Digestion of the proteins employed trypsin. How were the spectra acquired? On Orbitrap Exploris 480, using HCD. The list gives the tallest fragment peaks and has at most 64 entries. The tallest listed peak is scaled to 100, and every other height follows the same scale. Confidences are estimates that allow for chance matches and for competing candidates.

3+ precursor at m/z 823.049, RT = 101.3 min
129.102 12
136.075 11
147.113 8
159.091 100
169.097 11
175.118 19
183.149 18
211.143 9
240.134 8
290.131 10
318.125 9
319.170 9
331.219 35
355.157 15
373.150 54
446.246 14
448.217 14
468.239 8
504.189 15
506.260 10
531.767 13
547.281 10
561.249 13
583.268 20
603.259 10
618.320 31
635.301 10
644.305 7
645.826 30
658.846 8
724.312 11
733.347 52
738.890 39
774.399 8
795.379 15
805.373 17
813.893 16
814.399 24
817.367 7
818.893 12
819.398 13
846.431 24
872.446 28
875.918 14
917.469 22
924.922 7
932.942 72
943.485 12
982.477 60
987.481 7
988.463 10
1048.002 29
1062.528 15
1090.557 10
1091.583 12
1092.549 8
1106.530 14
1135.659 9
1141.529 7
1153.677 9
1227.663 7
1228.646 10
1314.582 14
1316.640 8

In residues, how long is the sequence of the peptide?
Peptide length = 22 residues.

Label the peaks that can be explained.
y1 = 175.118, y3 = 319.170, y4 = 448.217, y5 = 547.281, y6 = 618.320, y7 = 733.347, y8 = 846.431, y9 = 917.469, y15(2+) = 818.893, y16(2+) = 875.918, y17(2+) = 932.942, y18(2+) = 982.477, y19(2+) = 1048.002, b3 = 373.150, b4 = 504.189, b5 = 603.259, prec-17(3+) = 817.367, int. WM-28 = 290.131, int. WM = 318.125, Y immonium = 136.075, W immonium = 159.091, y15(2+) isotope = 819.398

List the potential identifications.
ADWMVNNGYDRDLAIDAVESGR
Probability correct: 0.99

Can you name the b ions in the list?
b3, b4 and b5.

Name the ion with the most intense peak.
The peak at m/z 159.091 comes from W immonium, that is, the immonium ion of tryptophan.